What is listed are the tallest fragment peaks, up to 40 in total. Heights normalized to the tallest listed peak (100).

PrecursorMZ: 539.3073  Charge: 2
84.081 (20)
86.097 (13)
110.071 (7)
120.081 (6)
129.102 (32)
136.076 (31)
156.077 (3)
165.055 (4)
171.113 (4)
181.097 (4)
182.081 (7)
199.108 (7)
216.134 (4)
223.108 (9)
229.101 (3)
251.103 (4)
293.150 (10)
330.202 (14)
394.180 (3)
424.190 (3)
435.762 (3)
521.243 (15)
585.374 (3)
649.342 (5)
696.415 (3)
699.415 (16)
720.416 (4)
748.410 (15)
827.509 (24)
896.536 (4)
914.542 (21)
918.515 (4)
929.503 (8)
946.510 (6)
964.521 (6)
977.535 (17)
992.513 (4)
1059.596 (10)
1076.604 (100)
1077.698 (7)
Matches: {"YSKNRVPTL": "99%"}
Bonds covered: 7 of 8
Order not shown by the fragments: P7-T8
Annotation:
84.08 imm. K-NH3
86.10 imm. L/I
136.08 imm. Y
223.11 a2
251.10 b2
330.20 y3
585.37 y5
649.34 b5
699.42 y6
720.42 a6
748.41 b6
827.51 y7
896.54 y8-H2O
914.54 y8
918.52 a8
946.51 b8

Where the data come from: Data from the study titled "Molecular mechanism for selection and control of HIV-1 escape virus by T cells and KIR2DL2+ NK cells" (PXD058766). Species listed for the study: Homo sapiens and Human immunodeficiency virus 1. Recorded for this sample: strain: CD4.221-C*12:02; material: B lymphoblastoid cells; treatment: HIV-1 NL4-3 PolV472A infection; genotype: virus Pol V472A mutant; time: 3 days post infection; extract: HLA class I peptides (W6/32 immunoprecipitation); fraction: odd fraction pool. These are peptides measured without any protease digest. Instrument: Q Exactive HF.